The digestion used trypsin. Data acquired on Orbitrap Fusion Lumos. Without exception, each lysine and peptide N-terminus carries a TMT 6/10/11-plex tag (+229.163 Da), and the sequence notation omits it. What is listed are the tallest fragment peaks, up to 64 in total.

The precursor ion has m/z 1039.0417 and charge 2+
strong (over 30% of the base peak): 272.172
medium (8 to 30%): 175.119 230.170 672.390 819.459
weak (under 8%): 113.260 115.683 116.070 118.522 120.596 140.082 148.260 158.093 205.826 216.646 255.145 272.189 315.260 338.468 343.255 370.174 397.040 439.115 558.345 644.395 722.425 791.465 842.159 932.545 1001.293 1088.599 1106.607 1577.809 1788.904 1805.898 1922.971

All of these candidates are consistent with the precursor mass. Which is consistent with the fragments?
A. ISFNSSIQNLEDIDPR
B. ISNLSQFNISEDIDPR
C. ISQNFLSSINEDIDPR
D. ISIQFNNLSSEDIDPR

Answer: C
Counting the matched b and y ions gives 6 for A, 5 for B, 10 for C and 6 for D.

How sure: 99%
Identified fragments:
| m/z | ion |
|---|---|
| 175.119 | y1 |
| 272.172 | y2 |
| 343.255 | b1 |
| 558.345 | b3 |
| 672.390 | b4 |
| 819.459 | b5 |
| 932.545 | b6 |
| 1106.607 | b8 |
| 1577.809 | b12 |
| 1805.898 | b14 |
| 158.093 | y1-NH3 |
| 255.145 | y2-NH3 |
| 370.174 | y3-NH3 |
| 1088.599 | b8-H2O |
| 1788.904 | b14-NH3 |
| 315.260 | a1 |
| 644.395 | a4 |
| 791.465 | a5 |
| 230.170 | tag ion |